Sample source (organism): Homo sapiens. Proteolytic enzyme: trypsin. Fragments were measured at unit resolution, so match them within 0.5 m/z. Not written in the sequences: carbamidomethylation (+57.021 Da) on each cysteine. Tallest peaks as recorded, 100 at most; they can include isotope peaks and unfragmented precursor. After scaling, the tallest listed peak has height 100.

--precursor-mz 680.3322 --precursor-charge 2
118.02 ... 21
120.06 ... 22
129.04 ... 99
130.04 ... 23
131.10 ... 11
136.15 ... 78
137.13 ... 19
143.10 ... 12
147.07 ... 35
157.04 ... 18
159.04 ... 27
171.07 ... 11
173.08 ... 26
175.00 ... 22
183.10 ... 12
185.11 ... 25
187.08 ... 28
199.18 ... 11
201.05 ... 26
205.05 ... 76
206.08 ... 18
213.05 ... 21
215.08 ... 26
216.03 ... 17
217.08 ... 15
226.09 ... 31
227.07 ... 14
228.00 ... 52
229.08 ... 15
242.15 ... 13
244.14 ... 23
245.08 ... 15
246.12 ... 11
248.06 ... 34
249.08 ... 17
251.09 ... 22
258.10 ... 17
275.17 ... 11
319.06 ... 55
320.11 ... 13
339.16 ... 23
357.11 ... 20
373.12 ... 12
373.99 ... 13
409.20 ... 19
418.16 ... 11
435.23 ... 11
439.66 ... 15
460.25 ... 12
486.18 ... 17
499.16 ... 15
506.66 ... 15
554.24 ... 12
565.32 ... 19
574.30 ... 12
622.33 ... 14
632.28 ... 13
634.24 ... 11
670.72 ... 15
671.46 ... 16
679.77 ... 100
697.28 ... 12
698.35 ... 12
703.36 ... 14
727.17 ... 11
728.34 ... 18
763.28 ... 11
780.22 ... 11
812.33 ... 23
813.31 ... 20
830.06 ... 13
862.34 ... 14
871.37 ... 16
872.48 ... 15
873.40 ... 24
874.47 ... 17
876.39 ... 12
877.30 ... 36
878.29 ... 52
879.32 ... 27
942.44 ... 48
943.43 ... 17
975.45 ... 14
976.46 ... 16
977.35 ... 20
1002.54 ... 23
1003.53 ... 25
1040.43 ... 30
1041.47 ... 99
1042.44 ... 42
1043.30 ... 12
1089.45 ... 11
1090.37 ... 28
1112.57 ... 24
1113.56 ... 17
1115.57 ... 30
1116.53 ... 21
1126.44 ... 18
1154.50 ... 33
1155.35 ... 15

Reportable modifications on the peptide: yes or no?
Yes. The peptide carries the following: methylation on E6.

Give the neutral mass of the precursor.
1358.650 Da = 2 × (m/z − 1.00728).

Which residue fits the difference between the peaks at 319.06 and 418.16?
The peaks are 99.10 apart, matching valine (V) with residue mass 99.07.

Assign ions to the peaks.
147.07: y1
246.12: y2
409.20: y3
565.32: y5
728.34: y6
871.37: y7
942.44: y8
1041.47: y9
1112.57: y10
248.06: b2
319.06: b3
418.16: b4
632.28: b6
129.04: y1-H2O
671.46: p-H2O²⁺
136.15: Y immonium
943.43: y8 13C
1042.44: y9 13C
1113.56: y10 13C

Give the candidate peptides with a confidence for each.
SCAVAE[+14.0157]YGVYVK, probability 90%

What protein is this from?
Haptoglobin (HP, P00738), residues 380 to 391; number of other genes with the same peptide: 1.